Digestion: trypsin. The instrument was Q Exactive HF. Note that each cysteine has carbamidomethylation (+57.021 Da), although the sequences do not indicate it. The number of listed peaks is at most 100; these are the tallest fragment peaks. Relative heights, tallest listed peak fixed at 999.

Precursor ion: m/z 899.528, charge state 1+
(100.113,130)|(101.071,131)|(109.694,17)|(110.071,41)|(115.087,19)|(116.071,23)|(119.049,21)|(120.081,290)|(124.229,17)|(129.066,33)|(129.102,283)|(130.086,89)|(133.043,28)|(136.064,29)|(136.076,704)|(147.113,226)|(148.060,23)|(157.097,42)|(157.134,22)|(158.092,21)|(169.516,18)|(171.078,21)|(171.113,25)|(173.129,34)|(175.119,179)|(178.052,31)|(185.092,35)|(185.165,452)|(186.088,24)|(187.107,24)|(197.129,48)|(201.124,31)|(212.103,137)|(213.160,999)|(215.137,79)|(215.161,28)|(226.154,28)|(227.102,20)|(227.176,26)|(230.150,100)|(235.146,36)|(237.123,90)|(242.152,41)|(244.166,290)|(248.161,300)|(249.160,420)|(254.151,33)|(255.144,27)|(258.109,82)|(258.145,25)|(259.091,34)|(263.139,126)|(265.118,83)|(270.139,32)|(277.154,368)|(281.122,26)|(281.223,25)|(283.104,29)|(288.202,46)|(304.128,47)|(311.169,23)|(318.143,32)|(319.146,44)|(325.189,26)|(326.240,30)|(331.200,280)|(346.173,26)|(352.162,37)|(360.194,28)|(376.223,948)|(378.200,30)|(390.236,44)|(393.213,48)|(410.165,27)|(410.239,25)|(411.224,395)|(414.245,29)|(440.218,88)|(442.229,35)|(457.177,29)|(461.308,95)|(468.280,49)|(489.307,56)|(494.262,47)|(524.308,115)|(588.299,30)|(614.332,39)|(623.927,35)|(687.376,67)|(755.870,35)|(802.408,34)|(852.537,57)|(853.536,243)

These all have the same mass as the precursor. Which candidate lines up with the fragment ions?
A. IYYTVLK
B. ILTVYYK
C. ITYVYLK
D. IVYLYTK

Choice D (IVYLYTK). Counting the matched b and y ions gives 3 for A, 2 for B, 3 for C and 8 for D.

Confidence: 99%
Matched peaks: 129.10 = y1-H2O, 136.08 = immonium Y, 147.11 = y1, 185.17 = a2, 213.16 = b2, 230.15 = y2-H2O, 235.15 = internal-VY-CO, 237.12 = internal-YT-CO, 248.16 = y2, 249.16 = internal-YL-CO, 263.14 = internal-VY, 265.12 = internal-YT, 277.15 = internal-YL, 360.19 = internal-LYT-H2O, 376.22 = b3, 378.20 = internal-LYT, 393.21 = y3-H2O, 411.22 = y3, 440.22 = internal-YLY, 489.31 = b4, 524.31 = y4, 687.38 = y5